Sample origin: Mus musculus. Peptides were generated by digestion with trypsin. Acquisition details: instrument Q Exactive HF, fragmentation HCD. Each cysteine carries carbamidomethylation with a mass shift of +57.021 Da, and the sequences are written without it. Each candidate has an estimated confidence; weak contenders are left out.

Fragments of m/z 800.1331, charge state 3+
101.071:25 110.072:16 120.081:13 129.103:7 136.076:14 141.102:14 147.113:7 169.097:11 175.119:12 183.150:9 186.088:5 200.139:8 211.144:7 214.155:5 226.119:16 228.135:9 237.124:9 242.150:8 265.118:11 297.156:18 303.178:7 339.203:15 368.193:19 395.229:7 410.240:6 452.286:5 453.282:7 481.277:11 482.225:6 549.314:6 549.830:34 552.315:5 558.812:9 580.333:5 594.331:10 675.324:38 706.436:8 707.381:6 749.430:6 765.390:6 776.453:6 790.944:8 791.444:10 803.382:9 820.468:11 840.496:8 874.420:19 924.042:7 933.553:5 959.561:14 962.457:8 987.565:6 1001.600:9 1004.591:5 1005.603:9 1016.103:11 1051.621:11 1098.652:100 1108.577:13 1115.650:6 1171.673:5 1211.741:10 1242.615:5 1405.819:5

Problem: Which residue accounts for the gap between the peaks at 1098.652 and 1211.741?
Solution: The gap equals 113.089 and corresponds to leucine or isoleucine (L/I), which has a residue mass of 113.084.

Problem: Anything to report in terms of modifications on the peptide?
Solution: No, nothing to report.

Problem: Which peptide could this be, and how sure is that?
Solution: {"APQALASILQGHLPPSTLLTTLR": 0.99}

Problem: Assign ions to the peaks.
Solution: y10 (1098.652), y10^2+ (549.830), imm Q (101.071), b4 (368.193), b3 (297.156), imm H (110.072), internal-PQ (226.119), y18^2+ (959.561), a2 (141.102), y1 (175.119), b2 (169.097), y20^2+ (1051.621), b5 (481.277), y19^2+ (1016.103), b16^2+ (791.444), y11 (1211.741), b12^2+ (594.331), internal-LP-CO (183.150), y9 (1001.600), internal-LQ (242.150), y17^2+ (924.042), a5 (453.282), internal-LP (211.144), internal-LPPS (395.229), y21^2+ (1115.650), internal-PQAL (410.240), y22^3+ (776.453), b6 (552.315), y13 (1405.819), internal-QG (186.088), internal-LQ-CO (214.155)